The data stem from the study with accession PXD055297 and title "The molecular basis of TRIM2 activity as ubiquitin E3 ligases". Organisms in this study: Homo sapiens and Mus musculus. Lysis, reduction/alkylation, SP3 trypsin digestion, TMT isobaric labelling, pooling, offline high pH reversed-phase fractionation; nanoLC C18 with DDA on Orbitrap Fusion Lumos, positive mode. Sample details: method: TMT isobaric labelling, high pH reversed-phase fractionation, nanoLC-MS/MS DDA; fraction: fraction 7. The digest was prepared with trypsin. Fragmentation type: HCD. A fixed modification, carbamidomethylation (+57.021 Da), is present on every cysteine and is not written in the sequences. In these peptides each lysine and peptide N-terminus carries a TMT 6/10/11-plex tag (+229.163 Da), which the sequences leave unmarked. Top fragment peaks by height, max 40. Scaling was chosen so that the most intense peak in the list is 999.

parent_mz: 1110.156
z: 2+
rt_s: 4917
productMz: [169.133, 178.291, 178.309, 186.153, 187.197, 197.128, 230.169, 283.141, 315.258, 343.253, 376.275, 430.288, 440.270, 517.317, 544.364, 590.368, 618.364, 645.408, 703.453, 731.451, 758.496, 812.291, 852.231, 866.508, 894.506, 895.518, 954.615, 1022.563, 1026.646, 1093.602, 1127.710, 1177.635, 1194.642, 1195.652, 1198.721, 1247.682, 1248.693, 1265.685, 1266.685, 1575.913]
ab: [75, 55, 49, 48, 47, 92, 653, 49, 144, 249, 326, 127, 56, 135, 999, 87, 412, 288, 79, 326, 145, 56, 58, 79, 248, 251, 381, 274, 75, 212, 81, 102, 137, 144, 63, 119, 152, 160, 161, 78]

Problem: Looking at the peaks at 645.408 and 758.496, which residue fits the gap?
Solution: Gap: 113.088 | Match: leucine or isoleucine (L/I) | Residue mass: 113.084

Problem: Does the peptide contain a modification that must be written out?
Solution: Negative.

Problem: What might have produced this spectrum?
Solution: ISSTLYQATAPVLTPAK
Confidence: confident

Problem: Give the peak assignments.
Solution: 376.275 = y1 +K; 544.364 = y3 +PA; 645.408 = y4 +T; 758.496 = y5 +L; 954.615 = y7 +PV; 895.518 = y15^2; 343.253 = b1 +I; 430.288 = b2 +S; 517.317 = b3 +S; 618.364 = b4 +T; 731.451 = b5 +L; 894.506 = b6 +Y; 1022.563 = b7 +Q; 1093.602 = b8 +A; 1194.642 = b9 +T; 1265.685 = b10 +A; 590.368 = y10-H2O^2; 1177.635 = b9-NH3; 1247.682 = b10-H2O; 315.258 = a1; 703.453 = a5; 169.133 = internal PV-CO; 197.128 = internal PV; 230.169 = whole tag; 1195.652 = b9 M+1; 1248.693 = b10-H2O M+1; 1266.685 = b10 M+1

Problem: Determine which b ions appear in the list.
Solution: b1, b2, b3, b4, b5, b6, b7, b8, b9 and b10.

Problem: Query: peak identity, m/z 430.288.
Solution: The signal at m/z 430.288 corresponds to b2, namely the first 2 residues (IS), charge 1+.